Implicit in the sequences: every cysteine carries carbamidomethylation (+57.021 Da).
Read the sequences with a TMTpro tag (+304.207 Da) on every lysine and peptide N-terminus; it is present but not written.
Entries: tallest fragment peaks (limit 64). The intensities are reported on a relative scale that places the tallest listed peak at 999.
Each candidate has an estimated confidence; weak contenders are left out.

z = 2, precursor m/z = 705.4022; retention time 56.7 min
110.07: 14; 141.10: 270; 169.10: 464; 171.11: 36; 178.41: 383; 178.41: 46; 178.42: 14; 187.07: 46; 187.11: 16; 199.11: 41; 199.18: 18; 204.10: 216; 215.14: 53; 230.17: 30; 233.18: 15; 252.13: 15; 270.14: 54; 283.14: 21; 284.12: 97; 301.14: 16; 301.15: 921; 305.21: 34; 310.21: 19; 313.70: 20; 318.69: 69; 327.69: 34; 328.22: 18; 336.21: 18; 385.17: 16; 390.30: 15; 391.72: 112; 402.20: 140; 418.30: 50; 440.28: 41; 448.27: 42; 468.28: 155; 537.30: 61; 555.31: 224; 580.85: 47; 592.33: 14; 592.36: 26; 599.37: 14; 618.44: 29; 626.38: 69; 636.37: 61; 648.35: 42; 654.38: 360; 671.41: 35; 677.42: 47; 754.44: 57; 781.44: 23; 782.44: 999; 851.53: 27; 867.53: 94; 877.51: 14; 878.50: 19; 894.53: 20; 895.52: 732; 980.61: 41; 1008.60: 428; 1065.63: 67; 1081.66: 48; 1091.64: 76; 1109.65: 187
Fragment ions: [(204.10, "y(2)"), (301.15, "y(3)"), (402.20, "y(4)"), (468.28, "b(1)"), (555.31, "b(2)"), (654.38, "b(3)"), (782.44, "b(4)"), (895.52, "b(5)"), (1008.60, "b(6)"), (1109.65, "b(7)"), (187.07, "y(2)-NH3"), (283.14, "y(3)-H2O"), (284.12, "y(3)-NH3"), (385.17, "y(4)-NH3"), (537.30, "b(2)-H2O"), (636.37, "b(3)-H2O"), (877.51, "b(5)-H2O"), (878.50, "b(5)-NH3"), (1091.64, "b(7)-H2O"), (440.28, "a(1)"), (626.38, "a(3)"), (754.44, "a(4)"), (867.53, "a(5)"), (980.61, "a(6)"), (1081.66, "a(7)"), (141.10, "internal-PA-CO"), (169.10, "internal-PA"), (171.11, "internal-TP-CO"), (187.11, "internal-SV"), (199.11, "internal-TP"), (215.14, "internal-LT"), (252.13, "internal-TPA-H2O"), (270.14, "internal-TPA"), (310.21, "internal-LLT-H2O"), (328.22, "internal-LLT"), (305.21, "intact tag")]
Matches:
  YSVQLLTPAN - firm
Mods: only the fixed ones; Calculated monoisotopic mass: 1408.7887 Da; Error: +0.8 ppm; Intensity explained: 83%; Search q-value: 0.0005; From protein: RuvB-like 1 (RUVBL1, Q9Y265); Location: 405-414; Termini: one end was not made by the enzyme

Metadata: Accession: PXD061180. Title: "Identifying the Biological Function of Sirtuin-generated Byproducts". Sample organism: Homo sapiens. Recorded for this sample: strain: HCT116; material: cell lysate; extract: soluble fraction after 48-58 °C heat gradient; multiplexed treatments: water control, O-acetyl-ADP-ribose, ADP-ribose, nicotinamide, NAD, AMP (1 mM each). The protease used was trypsin. Setup: Orbitrap Fusion Lumos, HCD.